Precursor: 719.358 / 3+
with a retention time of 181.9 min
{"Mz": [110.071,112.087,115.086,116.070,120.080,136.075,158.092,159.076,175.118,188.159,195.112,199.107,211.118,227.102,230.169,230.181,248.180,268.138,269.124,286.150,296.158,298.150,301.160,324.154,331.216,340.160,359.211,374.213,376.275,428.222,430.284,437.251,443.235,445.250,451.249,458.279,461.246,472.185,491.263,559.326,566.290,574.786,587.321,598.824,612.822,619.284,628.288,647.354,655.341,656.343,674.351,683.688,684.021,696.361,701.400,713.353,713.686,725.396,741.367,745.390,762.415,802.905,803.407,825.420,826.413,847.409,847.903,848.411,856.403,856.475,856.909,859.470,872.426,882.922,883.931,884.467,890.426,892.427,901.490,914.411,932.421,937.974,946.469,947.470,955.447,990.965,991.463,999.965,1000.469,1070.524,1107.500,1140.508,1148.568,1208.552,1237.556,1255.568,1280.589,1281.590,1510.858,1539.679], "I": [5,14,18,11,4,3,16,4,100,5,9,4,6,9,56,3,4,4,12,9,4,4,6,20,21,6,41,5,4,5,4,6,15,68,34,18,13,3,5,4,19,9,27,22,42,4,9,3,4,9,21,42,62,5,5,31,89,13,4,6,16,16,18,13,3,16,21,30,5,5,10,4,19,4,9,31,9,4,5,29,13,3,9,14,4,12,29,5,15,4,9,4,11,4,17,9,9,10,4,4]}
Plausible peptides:
1. (tmt)-EVESARPPEP(ox)C(cam)VDAAQR | leaning, 65%
Neutral mass: 2155.052 Da
Assigned peaks: Imm-R-NH3 at 112.087, y1-NH3 at 158.092, internal SA at 159.076, y1 at 175.118, internal PP at 195.112, internal PE-CO at 199.107, internal PE at 227.102, whole tag at 230.169, y2-NH3 at 286.150, internal PPE at 324.154, a1 at 331.216, b1 at 359.211, y3 at 374.213, y4-NH3 at 428.222, a2 at 430.284, y4 at 445.250, b6 2+ at 451.249, b2 at 458.279, b7-NH3 2+ at 491.263, a3 at 559.326, b3 at 587.321, b9 2+ at 612.822, y11-H2O 2+ at 619.284, y11 2+ at 628.288, b4-H2O at 656.343, b4 at 674.351, parent-H2O 3+ at 713.353, parent-NH3 3+ at 713.686, b5 at 745.390, b13-H2O 2+ at 847.409, b13-H2O 2+ 13C at 847.903, b13-H2O 2+ 13C2 at 848.411, b13 2+ at 856.403, b13 2+ 13C at 856.909, b14-H2O 2+ at 882.922, b6-NH3 at 884.467, y16-H2O 2+ at 890.426, b6 at 901.490, y8-H2O at 914.411, y8 at 932.421, y10-H2O at 1140.508, y11-H2O at 1237.556, y11 at 1255.568

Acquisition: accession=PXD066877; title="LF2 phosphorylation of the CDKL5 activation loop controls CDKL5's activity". This one is from Chlamydomonas reinhardtii. The sample: method: TMT 6-plex, Q Exactive Plus. Peptides were produced with trypsin as the protease. Fragmentation: HCD.